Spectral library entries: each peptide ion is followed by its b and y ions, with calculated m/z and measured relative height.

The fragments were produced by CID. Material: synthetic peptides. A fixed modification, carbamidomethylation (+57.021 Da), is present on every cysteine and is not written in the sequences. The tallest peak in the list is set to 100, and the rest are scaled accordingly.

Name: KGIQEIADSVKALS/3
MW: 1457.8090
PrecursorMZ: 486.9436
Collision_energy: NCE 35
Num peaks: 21
302.69 2 y6++
335.20 8 b6++
360.20 5 y7++
370.72 12 b7++
395.72 2 y8++
418.27 8 y4
428.23 7 b8++
452.26 3 y9++
471.75 9 b9++
517.33 6 y5
521.28 5 b10++
556.31 8 b5
585.33 2 b11++
604.37 6 y6
620.85 10 b12++
669.39 17 b6
677.39 100 b13++
719.39 9 y7
740.43 6 b7
790.43 3 y8
855.46 2 b8

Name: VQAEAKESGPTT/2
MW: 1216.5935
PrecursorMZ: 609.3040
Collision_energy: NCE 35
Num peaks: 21
228.13 28 b2
299.17 11 b3
318.17 5 y3
375.19 9 y4
428.21 10 b4
450.72 1 b9++
462.22 4 y5
495.74 3 y10++
499.25 13 b5
549.77 42 b11++
559.77 13 y11++
591.26 39 y6
627.35 3 b6
719.36 18 y7
756.39 9 b7
790.39 26 y8
843.42 20 b8
900.44 10 b9
919.44 27 y9
990.47 100 y10
1098.54 1 b11

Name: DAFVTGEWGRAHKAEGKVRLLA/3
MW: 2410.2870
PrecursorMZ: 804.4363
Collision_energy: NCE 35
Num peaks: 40
334.14 7 b3
433.21 2 b4
472.32 2 y4
478.80 1 y9++
534.26 4 b5
542.85 8 y10++
571.39 5 y5
591.28 2 b6
611.37 4 y11++
646.89 3 y12++
664.31 5 b12++
699.49 7 y6
720.32 3 b7
724.94 6 y13++
728.36 27 b13++
753.45 8 y14++
756.51 18 y7
763.88 9 b14++
828.40 10 b15++
846.49 25 y15++
856.91 2 b16++
885.55 14 y8
906.40 2 b8
911.02 8 y16++
920.96 2 b17++
939.53 53 y17++
956.59 26 y9
963.42 2 b9
970.49 2 b18++
990.05 100 y18++
1039.58 35 y19++
1048.54 2 b19++
1084.68 16 y10
1105.08 3 b20++
1113.12 11 y20++
1119.52 2 b10
1190.56 4 b11
1221.74 1 y11
1292.78 1 y12
1327.62 5 b12

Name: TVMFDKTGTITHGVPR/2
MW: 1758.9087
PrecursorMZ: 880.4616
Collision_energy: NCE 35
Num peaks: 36
272.17 12 y2
332.16 6 b3
371.24 5 y3
428.26 23 y4
440.75 2 y8++
469.26 1 y9++
479.23 14 b4
519.79 6 y10++
565.32 29 y5
583.84 34 y11++
594.26 14 b5
598.30 2 b11++
641.35 9 y12++
666.37 53 y6
695.35 3 b13++
714.88 36 y13++
722.35 7 b6
744.88 2 b14++
779.45 23 y7
780.40 85 y14++
793.41 3 b15++
823.40 33 b7
829.94 3 y15++
937.52 83 y9
981.47 3 b9
1038.57 100 y10
1094.56 12 b10
1166.66 41 y11
1195.60 7 b11
1281.69 20 y12
1332.66 26 b12
1389.68 6 b13
1428.76 14 y13
1488.75 37 b14
1559.80 6 y14
1585.80 9 b15

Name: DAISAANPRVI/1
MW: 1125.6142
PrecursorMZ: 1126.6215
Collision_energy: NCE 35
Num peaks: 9
484.32 6 y4
598.37 1 y5
669.40 1 y6
740.36 2 b8
827.47 2 y8
896.46 11 b9
940.56 2 y9
995.53 5 b10
1011.59 100 y10

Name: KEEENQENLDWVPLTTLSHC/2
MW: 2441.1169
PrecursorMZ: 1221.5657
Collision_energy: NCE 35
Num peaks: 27
403.14 4 y3
516.22 3 y4
617.27 5 y5
630.27 2 b5
718.32 6 y6
758.33 2 b6
831.40 2 y7
887.37 4 b7
928.46 100 y8
1001.42 3 b8
1027.52 17 y9
1028.48 8 y17++
1064.02 2 b18++
1114.50 9 b9
1132.55 8 b19++
1157.52 2 y19++
1213.60 1 y10
1229.53 8 b10
1328.63 10 y11
1415.61 9 b11
1441.71 3 y12
1514.68 56 b12
1555.76 5 y13
1684.80 2 y14
1724.81 3 b14
1825.86 2 b15
1926.91 2 b16

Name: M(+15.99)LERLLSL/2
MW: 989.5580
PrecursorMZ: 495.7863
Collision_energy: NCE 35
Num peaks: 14
219.13 57 y2
261.13 5 b2
330.18 7 b5++
332.22 5 y3
386.72 17 b6++
390.17 3 b3
430.24 80 b7++
445.30 3 y4
546.27 4 b4
601.40 5 y5
659.35 17 b5
730.45 12 y6
772.44 100 b6
859.47 15 b7

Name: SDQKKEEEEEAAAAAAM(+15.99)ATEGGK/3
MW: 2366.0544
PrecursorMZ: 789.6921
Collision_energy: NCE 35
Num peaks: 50
261.16 7 y3
294.16 2 b5++
331.12 1 b3
358.68 1 b6++
390.20 10 y4
423.20 2 b7++
426.20 2 y9++
459.22 1 b4
461.72 3 y10++
487.72 8 b8++
491.25 13 y5
497.24 2 y11++
532.76 1 y12++
552.25 2 b9++
562.28 17 y6
587.31 6 b5
616.77 8 b10++
632.80 2 y14++
652.29 21 b11++
687.80 37 b12++
697.32 5 y15++
709.32 32 y7
716.36 13 b6
723.32 48 b13++
758.84 100 b14++
761.84 8 y16++
780.36 67 y8
794.36 1 b15++
826.36 3 y17++
829.88 31 b16++
845.40 4 b7
851.39 62 y9
890.88 8 y18++
903.40 33 b17++
922.43 55 y10
938.92 30 b18++
954.93 1 y19++
974.44 4 b8
989.44 27 b19++
993.47 31 y11
1053.96 39 b20++
1064.50 15 y12
1083.01 19 y21++
1103.49 2 b9
1110.98 33 b22++
1135.54 2 y13
1232.53 2 b10
1303.56 3 b11
1374.60 2 b12
1393.63 1 y15

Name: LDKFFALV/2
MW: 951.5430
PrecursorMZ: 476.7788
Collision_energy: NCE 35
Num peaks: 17
229.12 14 b2
231.17 17 y2
252.64 1 b4++
302.21 7 y3
326.18 1 b5++
357.21 9 b3
361.70 4 b6++
418.24 78 b7++
420.24 2 y7++
449.28 12 y4
504.28 4 b4
596.34 6 y5
651.35 19 b5
722.39 41 b6
724.44 36 y6
835.47 100 b7
839.47 9 y7

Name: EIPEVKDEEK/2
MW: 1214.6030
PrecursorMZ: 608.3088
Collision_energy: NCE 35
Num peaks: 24
243.13 2 b2
276.16 6 y2
340.19 1 b3
348.70 1 b6++
374.20 1 y6++
405.20 5 y3
406.21 1 b7++
438.72 2 y7++
469.23 3 b4
470.73 2 b8++
487.25 100 y8++
520.22 9 y4
535.26 6 b9++
543.79 16 y9++
568.30 5 b5
648.32 4 y5
696.39 1 b6
747.39 5 y6
811.42 4 b7
876.43 2 y7
940.46 6 b8
973.48 20 y8
1069.50 10 b9
1086.57 5 y9

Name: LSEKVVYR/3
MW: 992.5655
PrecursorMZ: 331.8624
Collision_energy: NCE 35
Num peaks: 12
175.12 2 y1
201.12 5 b2
219.13 2 y3++
268.66 2 y4++
279.17 1 b5++
338.18 7 y2
397.23 22 y6++
437.25 6 y3
440.75 100 y7++
458.26 6 b4
536.32 2 y4
557.33 1 b5

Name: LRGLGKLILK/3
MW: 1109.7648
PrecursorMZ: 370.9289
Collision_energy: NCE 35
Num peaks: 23
130.60 4 y2++
147.11 62 y1
187.14 3 y3++
243.69 32 y4++
260.20 54 y2
270.19 13 b2
307.73 9 y5++
313.21 32 b6++
327.21 10 b3
336.24 16 y6++
373.28 3 y3
421.30 10 y8++
426.29 97 b8++
440.30 41 b4
482.84 100 b9++
486.36 94 y4
497.32 83 b5
499.35 7 y9++
614.46 3 y5
625.41 64 b6
671.48 4 y6
738.50 26 b7
851.58 9 b8

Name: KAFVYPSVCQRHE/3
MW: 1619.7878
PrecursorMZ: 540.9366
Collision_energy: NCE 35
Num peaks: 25
200.14 4 b2
285.12 3 y2
365.16 10 y5++
414.69 5 y6++
441.22 5 y3
446.28 4 b4
446.75 2 b8++
458.21 2 y7++
506.74 38 y8++
526.77 4 b9++
569.28 9 y4
588.27 50 y9++
609.34 9 b5
637.80 31 y10++
668.85 6 b11++
711.34 100 y11++
729.31 20 y5
737.37 22 b12++
746.85 91 y12++
793.42 6 b7
828.38 3 y6
892.49 4 b8
915.41 3 y7
1012.46 14 y8
1175.53 2 y9